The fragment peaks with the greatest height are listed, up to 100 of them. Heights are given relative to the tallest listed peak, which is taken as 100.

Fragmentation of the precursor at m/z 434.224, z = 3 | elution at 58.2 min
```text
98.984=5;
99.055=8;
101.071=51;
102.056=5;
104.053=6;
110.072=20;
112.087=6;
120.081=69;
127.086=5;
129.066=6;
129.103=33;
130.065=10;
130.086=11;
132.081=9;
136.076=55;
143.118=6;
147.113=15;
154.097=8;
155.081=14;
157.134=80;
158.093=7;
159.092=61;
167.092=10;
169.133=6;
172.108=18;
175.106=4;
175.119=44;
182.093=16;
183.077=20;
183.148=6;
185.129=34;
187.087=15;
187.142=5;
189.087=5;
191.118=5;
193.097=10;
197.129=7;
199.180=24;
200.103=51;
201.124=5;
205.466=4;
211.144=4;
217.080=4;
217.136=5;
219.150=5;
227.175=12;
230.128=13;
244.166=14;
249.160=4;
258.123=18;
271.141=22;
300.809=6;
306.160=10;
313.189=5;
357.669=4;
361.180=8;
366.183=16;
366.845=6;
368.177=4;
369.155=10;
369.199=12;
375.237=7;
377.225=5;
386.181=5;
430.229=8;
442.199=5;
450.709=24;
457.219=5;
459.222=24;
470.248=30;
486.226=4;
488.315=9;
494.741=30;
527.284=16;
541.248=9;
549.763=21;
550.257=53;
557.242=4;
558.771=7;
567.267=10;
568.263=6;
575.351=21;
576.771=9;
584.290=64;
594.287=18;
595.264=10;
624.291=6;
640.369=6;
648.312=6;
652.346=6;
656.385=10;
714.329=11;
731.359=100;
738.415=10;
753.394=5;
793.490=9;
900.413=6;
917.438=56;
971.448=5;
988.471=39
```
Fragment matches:
101.071	imm(Q)
110.072	imm(H)
112.087	imm(R-NH3)
120.081	imm(F)
157.134	a2
158.093	y1-NH3
159.092	imm(W)
172.108	internal AQ-CO
175.119	y1
185.129	b2
200.103	internal AQ
230.128	internal AW-CO
258.123	internal AW
271.141	internal AQA
313.189	b3
357.669	y5-NH3²⁺
366.183	y5²⁺
369.199	y2
386.181	internal QAW
450.709	y6-NH3²⁺
457.219	internal AQAW
459.222	y6²⁺
470.248	y3
486.226	y7-NH3²⁺
494.741	y7²⁺
549.763	y8-H2O²⁺
550.257	y8-NH3²⁺
558.771	y8²⁺
567.267	y4-NH3
584.290	y4
594.287	y9²⁺
714.329	y5-NH3
731.359	y5
900.413	y6-NH3
917.438	y6
971.448	y7-NH3
988.471	y7
Top candidate: LAQAWFNTH(+57.02)R [fairly high]
PTMs: carbamidomethylation on H9 | Calculated monoisotopic mass: 1299.6473 Da | Intensity explained: 64% | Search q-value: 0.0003 | Taxon: Homo sapiens | Stretches of unproven order: none

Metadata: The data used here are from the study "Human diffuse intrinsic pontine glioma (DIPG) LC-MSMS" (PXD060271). Sample species: Homo sapiens. Recorded for this sample: material: cells; extract: anti-Flag immunoprecipitation. The digesting enzyme was trypsin. Data were collected with HCD fragmentation on Q Exactive HF.